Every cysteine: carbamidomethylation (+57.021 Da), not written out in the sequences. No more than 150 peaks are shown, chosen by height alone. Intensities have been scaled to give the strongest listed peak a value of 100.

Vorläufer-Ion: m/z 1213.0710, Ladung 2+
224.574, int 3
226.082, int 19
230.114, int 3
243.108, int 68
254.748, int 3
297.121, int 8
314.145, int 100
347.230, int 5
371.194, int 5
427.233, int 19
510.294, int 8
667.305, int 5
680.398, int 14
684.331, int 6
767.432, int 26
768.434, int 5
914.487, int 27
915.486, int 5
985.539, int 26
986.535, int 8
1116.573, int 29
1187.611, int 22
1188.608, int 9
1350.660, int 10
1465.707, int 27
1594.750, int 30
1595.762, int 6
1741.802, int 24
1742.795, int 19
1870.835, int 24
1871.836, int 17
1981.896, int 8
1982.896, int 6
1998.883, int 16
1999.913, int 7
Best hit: NQALQEFEDYAMAFSGLYSLK
Confidence: near certain, 99%
Monoisotopic mass: 2424.1308 Da
Precursor mass error: -1.4 ppm
Backbone bonds with an ion: 16 of 20
Taxon: Bacillus subtilis
Neutral mass: 2424.127 Da
Fragment annotation: 226.08 = b2-NH3 | 243.11 = b2 | 297.12 = b3-NH3 | 314.15 = b3 | 347.23 = y3 | 371.19 = int LQE | 427.23 = b4 | 510.29 = y4 | 667.31 = b6-NH3 | 680.40 = y6 | 684.33 = b6 | 767.43 = y7 | 768.43 = y7 M+1 | 914.49 = y8 | 915.49 = y8 M+1 | 985.54 = y9 | 986.54 = y9 M+1 | 1116.57 = y10 | 1187.61 = y11 | 1188.61 = y11 M+1 | 1350.66 = y12 | 1465.71 = y13 | 1594.75 = y14 | 1595.76 = y14 M+1 | 1741.80 = y15 | 1742.80 = y15 M+1 | 1870.84 = y16 | 1871.84 = y16 M+1 | 1981.90 = y17-NH3 | 1982.90 = y17-NH3 M+1 | 1998.88 = y17

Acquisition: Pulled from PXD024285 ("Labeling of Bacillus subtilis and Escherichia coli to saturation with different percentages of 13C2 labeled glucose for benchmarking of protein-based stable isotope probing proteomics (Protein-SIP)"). Species in the dataset: Escherichia coli and Bacillus subtilis subsp. subtilis 6051-HGW. Sample conditions: strain: ATCC 6051; material: cells; medium: Bacillus minimal medium with glucose; treatment: glucose-2-13C labeling; dose: 0% 13C2 glucose (natural abundance). The digesting enzyme was trypsin. Instrument: Q Exactive Plus; fragmentation: HCD.